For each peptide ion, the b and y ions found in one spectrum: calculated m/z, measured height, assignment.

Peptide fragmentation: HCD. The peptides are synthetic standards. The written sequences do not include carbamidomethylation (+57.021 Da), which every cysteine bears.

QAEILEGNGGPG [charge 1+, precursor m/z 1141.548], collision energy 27
173.092 = 781 <y2+> | 200.103 = 264 <b2+> | 329.146 = 678 <b3+>
442.230 = 792 <b4+> | 458.199 = 517 <y6+> | 555.314 = 482 <b5+>
587.242 = 792 <y7+> | 684.356 = 551 <b6+> | 700.326 = 999 <y8+>
741.378 = 218 <b7+> | 855.421 = 264 <b8+> | 912.442 = 494 <b9+>
969.464 = 712 <b10+>

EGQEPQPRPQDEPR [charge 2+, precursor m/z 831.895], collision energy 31
175.119 = 59 <y1+> | 272.172 = 999 <y2+> | 401.214 = 470 <y3+>
610.313 = 470 <y10++> | 741.353 = 118 <y6+> | 767.374 = 294 <y13++>
1262.576 = 529 <b11+> | 1391.619 = 411 <b12+>

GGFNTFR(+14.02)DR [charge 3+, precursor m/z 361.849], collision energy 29
115.050 = 80 <b2+> | 175.119 = 170 <y1+> | 262.119 = 30 <b3+>
290.146 = 30 <y2+> | 304.169 = 50 <y4++> | 354.693 = 190 <y5++>
411.714 = 999 <y6++> | 485.249 = 380 <y7++> | 513.759 = 60 <y8++>

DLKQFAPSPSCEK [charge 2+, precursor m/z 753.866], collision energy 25
357.213 = 130 <b3+> | 485.272 = 261 <b4+> | 620.271 = 217 <y5+>
632.340 = 217 <b5+> | 639.811 = 521 <y11++> | 696.353 = 348 <y12++>
703.377 = 348 <b6+> | 707.303 = 43 <y6+> | 804.356 = 999 <y7+>
875.393 = 434 <y8+> | 887.462 = 43 <b8+> | 1022.461 = 434 <y9+>
1150.520 = 261 <y10+>

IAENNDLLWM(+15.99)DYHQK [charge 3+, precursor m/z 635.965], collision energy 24
147.113 = 20 <y1+> | 185.128 = 390 <b2+> | 275.171 = 40 <y2+>
314.171 = 40 <b3+> | 412.230 = 40 <y3+> | 419.182 = 20 <y6++>
512.221 = 100 <y7++> | 568.763 = 70 <y8++> | 575.294 = 40 <y4+>
625.305 = 40 <y9++> | 657.284 = 70 <b6+> | 682.819 = 40 <y10++>
690.321 = 70 <y5+> | 739.840 = 70 <y11++> | 770.368 = 50 <b7+>
796.862 = 260 <y12++> | 837.356 = 120 <y6+> | 861.383 = 899 <y13++>
880.391 = 10 <b14++> | 883.452 = 30 <b8+> | 896.902 = 999 <y14++>
1023.435 = 190 <y7+> | 1136.519 = 80 <y8+> | 1249.603 = 30 <y9+>

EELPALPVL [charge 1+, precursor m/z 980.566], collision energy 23
328.223 = 180 <y3+> | 372.177 = 30 <b3+> | 441.307 = 60 <y4+>
540.266 = 180 <b5+> | 609.397 = 280 <y6+> | 653.350 = 999 <b6+>
722.481 = 50 <y7+> | 750.403 = 20 <b7+> | 849.472 = 60 <b8+>

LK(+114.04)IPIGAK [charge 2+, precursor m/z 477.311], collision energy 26
147.113 = 100 <y1+> | 218.150 = 40 <y2+> | 275.171 = 150 <y3+>
356.229 = 310 <b2+> | 388.255 = 40 <y4+> | 420.769 = 190 <y7++>
469.313 = 270 <b3+> | 485.308 = 779 <y5+> | 566.366 = 20 <b4+>
598.392 = 999 <y6+> | 679.450 = 40 <b5+> | 736.472 = 50 <b6+>
807.509 = 70 <b7+> | 840.530 = 180 <y7+>

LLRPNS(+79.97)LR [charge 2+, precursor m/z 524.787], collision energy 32
175.119 = 909 <y1+> | 227.175 = 180 <b2+> | 288.203 = 999 <y2+>
383.277 = 639 <b3+> | 411.703 = 50 <y6++> | 594.372 = 150 <b5+>
666.297 = 160 <y5+> | 874.455 = 40 <b7+>

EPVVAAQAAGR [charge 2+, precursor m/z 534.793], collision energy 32
175.119 = 20 <y1+> | 227.103 = 20 <b2+> | 232.140 = 40 <y2+>
287.159 = 20 <y6++> | 303.178 = 60 <y3+> | 326.171 = 30 <b3+>
372.212 = 20 <y8++> | 374.215 = 130 <y4+> | 425.239 = 20 <b4+>
470.272 = 20 <y10++> | 502.273 = 180 <y5+> | 573.310 = 629 <y6+>
644.347 = 999 <y7+> | 743.416 = 400 <y8+> | 842.484 = 170 <y9+>

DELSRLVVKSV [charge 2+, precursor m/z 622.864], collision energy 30
118.086 = 30 <y1+> | 205.118 = 240 <y2+> | 245.077 = 150 <b2+>
333.213 = 290 <y3+> | 358.161 = 20 <b3+> | 407.227 = 30 <b7++>
432.282 = 80 <y4+> | 500.829 = 60 <y9++> | 520.809 = 30 <b9++>
531.350 = 20 <y5+> | 564.325 = 529 <b10++> | 565.351 = 80 <y10++>
601.294 = 30 <b5+> | 714.378 = 100 <b6+> | 813.446 = 390 <b7+>
887.567 = 30 <y8+> | 912.515 = 999 <b8+> | 1000.651 = 20 <y9+>
1040.610 = 290 <b9+>

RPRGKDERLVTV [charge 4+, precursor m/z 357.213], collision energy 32
118.086 = 250 <y1+> | 205.635 = 50 <b3++> | 219.134 = 100 <y2+>
234.146 = 20 <b4++> | 254.161 = 50 <b2+> | 298.193 = 60 <b5++>
332.521 = 999 <b8+++> | 355.706 = 340 <b6++> | 370.216 = 330 <b9+++>
403.239 = 230 <b10+++> | 420.228 = 90 <b7++> | 436.921 = 80 <b11+++>
467.284 = 20 <b4+> | 498.278 = 60 <b8++> | 554.820 = 80 <b9++>
604.355 = 20 <b10++> | 710.406 = 10 <b6+>

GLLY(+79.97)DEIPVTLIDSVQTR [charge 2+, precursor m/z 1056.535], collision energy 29
276.167 = 10 <y2+> | 284.197 = 30 <b3+> | 404.225 = 30 <y3+>
527.227 = 50 <b4+> | 590.326 = 50 <y5+> | 642.253 = 40 <b5+>
705.353 = 60 <y6+> | 771.296 = 130 <b6+> | 818.437 = 50 <y7+>
884.380 = 100 <b7+> | 931.521 = 50 <y8+> | 1032.568 = 70 <y9+>
1080.501 = 10 <b9+> | 1131.637 = 20 <y10+> | 1228.690 = 999 <y11+>
1341.774 = 60 <y12+> | 1470.816 = 20 <y13+> | 1585.843 = 30 <y14+>

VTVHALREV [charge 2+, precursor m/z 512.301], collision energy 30
118.086 = 30 <y1+> | 201.123 = 170 <b2+> | 362.709 = 999 <y6++>
389.240 = 60 <b7++> | 403.230 = 70 <y3+> | 412.243 = 480 <y7++>
437.251 = 100 <b4+> | 453.761 = 130 <b8++> | 462.767 = 549 <y8++>
508.288 = 50 <b5+> | 516.314 = 190 <y4+> | 587.351 = 559 <y5+>
621.372 = 20 <b6+> | 724.410 = 549 <y6+> | 823.478 = 240 <y7+>
924.526 = 60 <y8+>